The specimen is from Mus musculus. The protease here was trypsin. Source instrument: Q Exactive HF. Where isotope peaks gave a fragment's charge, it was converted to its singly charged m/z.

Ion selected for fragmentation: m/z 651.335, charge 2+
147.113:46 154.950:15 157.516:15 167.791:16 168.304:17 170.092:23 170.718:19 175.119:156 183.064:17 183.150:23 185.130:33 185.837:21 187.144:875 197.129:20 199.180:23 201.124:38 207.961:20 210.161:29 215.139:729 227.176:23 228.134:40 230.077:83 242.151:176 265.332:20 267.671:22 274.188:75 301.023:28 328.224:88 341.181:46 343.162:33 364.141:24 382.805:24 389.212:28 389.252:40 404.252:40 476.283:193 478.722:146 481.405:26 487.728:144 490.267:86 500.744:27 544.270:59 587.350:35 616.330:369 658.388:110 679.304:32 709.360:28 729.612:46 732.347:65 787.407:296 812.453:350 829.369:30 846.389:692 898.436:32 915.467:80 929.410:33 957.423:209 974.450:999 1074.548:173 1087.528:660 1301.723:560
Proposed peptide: TLLQDDDNLVR [almost certain, 99%]
Modified residues: none
Chemical formula: C54H92N16O21
Calculated mass: 1300.6623 Da
Explained intensity: 67%
Species: Mus musculus
Order not fixed by the main ion series: T1-L2, D7-L9
Fragment assignments:
* 175.119 = y1
* 274.188 = y2
* 616.330 = y5
* 846.389 = y7
* 974.450 = y8
* 487.728 = y8^2+
* 1087.528 = y9
* 544.270 = y9^2+
* 215.139 = b2
* 328.224 = b3
* 829.369 = y7-17
* 957.423 = y8-17
* 478.722 = y8-18^2+
* 197.129 = b2-18
* 187.144 = a2
* 199.180 = internal-LL-28
* 227.176 = internal-LL
* 228.134 = internal-NL
* 230.077 = internal-DN
* 242.151 = internal-LQ
* 343.162 = internal-DNL